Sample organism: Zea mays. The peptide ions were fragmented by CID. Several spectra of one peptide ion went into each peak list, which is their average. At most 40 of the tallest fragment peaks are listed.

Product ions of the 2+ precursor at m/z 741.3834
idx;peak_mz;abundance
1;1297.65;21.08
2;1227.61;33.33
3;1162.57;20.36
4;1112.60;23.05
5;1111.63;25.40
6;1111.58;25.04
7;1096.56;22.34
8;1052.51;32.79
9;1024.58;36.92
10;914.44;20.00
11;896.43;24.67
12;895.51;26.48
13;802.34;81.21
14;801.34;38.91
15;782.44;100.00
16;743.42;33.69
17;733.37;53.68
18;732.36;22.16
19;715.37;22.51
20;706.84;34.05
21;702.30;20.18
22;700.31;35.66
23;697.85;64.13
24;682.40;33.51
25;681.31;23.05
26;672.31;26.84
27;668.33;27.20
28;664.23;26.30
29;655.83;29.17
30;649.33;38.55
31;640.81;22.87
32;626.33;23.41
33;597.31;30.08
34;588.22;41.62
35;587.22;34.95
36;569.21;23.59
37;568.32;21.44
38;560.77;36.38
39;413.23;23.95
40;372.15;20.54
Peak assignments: y7 782.44; y13(2+) 697.85; b8 801.34; y12(2+) 649.33; y9 1024.58; b7 700.31; b6 587.22; b11-18 1052.51; b13(2+) 668.33; a7 672.31; y8 895.51; y10 1111.63; b9-18 896.43; b6-18 569.21; y12-17(2+) 640.81; prec-18(2+) 732.36; y5 568.32; y12 1297.65; b9 914.44
Ranked matches: {"SPADSELTIGVHQK": "high"}
Calculated mass: 1480.7522 Da | Explained intensity: 49% | Residues the ladder does not order: A3-D4, G10-Q13